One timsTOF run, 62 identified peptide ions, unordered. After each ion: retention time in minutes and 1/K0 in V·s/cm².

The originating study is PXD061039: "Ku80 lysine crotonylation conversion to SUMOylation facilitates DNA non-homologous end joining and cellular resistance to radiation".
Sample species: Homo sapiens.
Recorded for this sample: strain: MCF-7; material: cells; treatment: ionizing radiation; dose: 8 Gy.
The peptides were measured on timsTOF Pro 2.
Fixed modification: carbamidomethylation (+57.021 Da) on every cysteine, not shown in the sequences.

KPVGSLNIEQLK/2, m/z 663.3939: 23.4 min, 1/K0 0.995
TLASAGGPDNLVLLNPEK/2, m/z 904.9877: 51.7 min, 1/K0 1.140
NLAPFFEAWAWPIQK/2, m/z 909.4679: 84.5 min, 1/K0 1.118
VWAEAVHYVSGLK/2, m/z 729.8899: 40.6 min, 1/K0 1.055
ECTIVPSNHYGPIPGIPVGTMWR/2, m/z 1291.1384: 67.5 min, 1/K0 1.319
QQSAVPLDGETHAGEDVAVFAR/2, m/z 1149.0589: 41.0 min, 1/K0 1.249
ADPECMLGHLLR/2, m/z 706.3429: 48.9 min, 1/K0 1.033
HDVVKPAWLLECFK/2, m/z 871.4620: 51.8 min, 1/K0 1.120
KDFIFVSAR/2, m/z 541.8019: 25.2 min, 1/K0 0.903
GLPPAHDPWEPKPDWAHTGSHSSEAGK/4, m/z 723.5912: 22.9 min, 1/K0 1.016
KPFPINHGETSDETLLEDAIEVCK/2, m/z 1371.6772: 51.6 min, 1/K0 1.353
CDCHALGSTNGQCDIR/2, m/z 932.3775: 8.1 min, 1/K0 1.110
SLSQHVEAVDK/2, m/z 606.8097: 6.7 min, 1/K0 0.924
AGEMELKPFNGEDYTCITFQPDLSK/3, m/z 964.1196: 63.9 min, 1/K0 1.023
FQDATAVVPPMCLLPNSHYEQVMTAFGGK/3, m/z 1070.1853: 77.3 min, 1/K0 1.100
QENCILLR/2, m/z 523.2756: 19.0 min, 1/K0 0.911
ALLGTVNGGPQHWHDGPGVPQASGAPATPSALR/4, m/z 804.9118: 42.1 min, 1/K0 1.045
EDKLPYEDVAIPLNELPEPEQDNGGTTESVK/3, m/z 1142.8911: 66.0 min, 1/K0 1.079
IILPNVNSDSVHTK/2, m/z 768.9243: 26.4 min, 1/K0 1.040
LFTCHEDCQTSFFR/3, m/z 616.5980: 32.9 min, 1/K0 0.842
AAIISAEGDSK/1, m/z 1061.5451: 8.9 min, 1/K0 1.120
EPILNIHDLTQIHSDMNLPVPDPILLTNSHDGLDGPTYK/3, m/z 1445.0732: 79.5 min, 1/K0 1.216
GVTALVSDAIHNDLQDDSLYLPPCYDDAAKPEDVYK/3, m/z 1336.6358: 74.9 min, 1/K0 1.261
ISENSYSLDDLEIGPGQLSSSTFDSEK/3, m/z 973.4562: 68.7 min, 1/K0 1.015
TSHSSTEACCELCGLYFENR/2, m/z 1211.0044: 36.6 min, 1/K0 1.229
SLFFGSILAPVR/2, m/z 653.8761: 75.0 min, 1/K0 0.966
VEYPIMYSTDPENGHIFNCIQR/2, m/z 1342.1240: 55.1 min, 1/K0 1.344
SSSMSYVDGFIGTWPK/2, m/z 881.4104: 67.3 min, 1/K0 1.197
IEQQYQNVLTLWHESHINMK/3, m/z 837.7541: 52.8 min, 1/K0 1.024
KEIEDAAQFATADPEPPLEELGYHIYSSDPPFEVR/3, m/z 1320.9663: 76.4 min, 1/K0 1.181
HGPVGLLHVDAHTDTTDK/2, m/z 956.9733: 13.8 min, 1/K0 1.147
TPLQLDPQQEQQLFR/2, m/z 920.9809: 53.1 min, 1/K0 1.129
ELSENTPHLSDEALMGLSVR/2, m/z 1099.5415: 53.2 min, 1/K0 1.243
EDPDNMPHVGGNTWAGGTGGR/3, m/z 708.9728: 25.2 min, 1/K0 0.859
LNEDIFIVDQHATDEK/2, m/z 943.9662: 39.1 min, 1/K0 1.168
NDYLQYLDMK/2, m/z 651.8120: 51.3 min, 1/K0 0.968
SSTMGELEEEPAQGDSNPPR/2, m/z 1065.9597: 22.4 min, 1/K0 1.174
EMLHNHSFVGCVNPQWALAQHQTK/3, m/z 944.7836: 35.1 min, 1/K0 1.052
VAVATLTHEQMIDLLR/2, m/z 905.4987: 56.6 min, 1/K0 1.210
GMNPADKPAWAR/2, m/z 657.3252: 12.4 min, 1/K0 0.980
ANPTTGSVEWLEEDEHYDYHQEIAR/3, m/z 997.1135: 44.0 min, 1/K0 1.091
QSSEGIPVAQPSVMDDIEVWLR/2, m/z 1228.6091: 84.2 min, 1/K0 1.254
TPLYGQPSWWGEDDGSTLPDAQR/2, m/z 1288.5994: 59.3 min, 1/K0 1.305
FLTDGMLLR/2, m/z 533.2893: 53.5 min, 1/K0 0.883
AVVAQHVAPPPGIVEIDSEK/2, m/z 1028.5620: 37.7 min, 1/K0 1.227
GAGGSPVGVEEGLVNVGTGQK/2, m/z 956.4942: 40.7 min, 1/K0 1.139
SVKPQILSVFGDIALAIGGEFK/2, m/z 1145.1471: 88.5 min, 1/K0 1.324
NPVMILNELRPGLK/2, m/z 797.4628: 53.4 min, 1/K0 1.124
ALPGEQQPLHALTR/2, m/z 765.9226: 24.8 min, 1/K0 1.078
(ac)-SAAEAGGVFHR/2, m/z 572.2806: 19.5 min, 1/K0 0.928
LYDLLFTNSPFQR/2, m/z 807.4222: 72.3 min, 1/K0 1.093
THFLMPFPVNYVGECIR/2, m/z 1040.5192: 69.2 min, 1/K0 1.213
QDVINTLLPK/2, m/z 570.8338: 46.7 min, 1/K0 0.922
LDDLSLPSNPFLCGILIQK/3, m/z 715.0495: 83.3 min, 1/K0 0.965
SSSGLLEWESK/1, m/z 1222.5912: 33.5 min, 1/K0 1.336
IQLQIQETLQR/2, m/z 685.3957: 40.4 min, 1/K0 1.007
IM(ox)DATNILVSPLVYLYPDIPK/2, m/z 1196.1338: 86.5 min, 1/K0 1.333
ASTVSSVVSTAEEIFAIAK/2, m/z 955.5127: 84.9 min, 1/K0 1.249
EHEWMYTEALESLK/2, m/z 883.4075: 53.9 min, 1/K0 1.142
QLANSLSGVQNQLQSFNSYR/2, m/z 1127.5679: 55.9 min, 1/K0 1.234
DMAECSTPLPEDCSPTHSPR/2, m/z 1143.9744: 21.7 min, 1/K0 1.215
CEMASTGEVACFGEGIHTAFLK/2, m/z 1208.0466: 55.6 min, 1/K0 1.336